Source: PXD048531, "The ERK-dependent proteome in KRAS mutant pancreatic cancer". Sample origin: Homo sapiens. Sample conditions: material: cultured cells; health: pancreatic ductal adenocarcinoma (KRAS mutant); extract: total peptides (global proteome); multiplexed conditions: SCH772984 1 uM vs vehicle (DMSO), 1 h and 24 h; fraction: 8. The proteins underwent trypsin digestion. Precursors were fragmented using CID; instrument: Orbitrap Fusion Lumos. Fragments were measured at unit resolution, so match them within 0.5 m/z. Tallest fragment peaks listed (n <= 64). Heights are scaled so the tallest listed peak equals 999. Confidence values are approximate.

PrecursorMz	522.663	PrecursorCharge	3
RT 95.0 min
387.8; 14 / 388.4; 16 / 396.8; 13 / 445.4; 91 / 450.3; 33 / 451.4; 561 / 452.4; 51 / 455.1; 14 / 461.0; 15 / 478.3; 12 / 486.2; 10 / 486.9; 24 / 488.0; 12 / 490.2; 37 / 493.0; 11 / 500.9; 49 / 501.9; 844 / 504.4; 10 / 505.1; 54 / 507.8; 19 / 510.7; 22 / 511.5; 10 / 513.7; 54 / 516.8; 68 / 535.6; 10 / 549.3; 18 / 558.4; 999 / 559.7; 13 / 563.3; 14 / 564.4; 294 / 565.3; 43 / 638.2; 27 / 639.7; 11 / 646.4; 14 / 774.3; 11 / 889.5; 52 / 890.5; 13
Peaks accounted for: 451.4 = y1+ +K(tmtpro); 564.4 = y2+ +L; 889.5 = b5+; 445.4 = b5++; 501.9 = b6++ +L; 558.4 = b7++ +L; 516.8 = prec-H2O+++; 452.4 = y1+ M+1; 565.3 = y2+ M+1; 890.5 = b5+ M+1
Hits:
1) (tmtpro)-ELVQDLLK(tmtpro), 0.99
Formula: C59[13C]14H126N12[15N]4O20
Bond coverage: 3 of 7
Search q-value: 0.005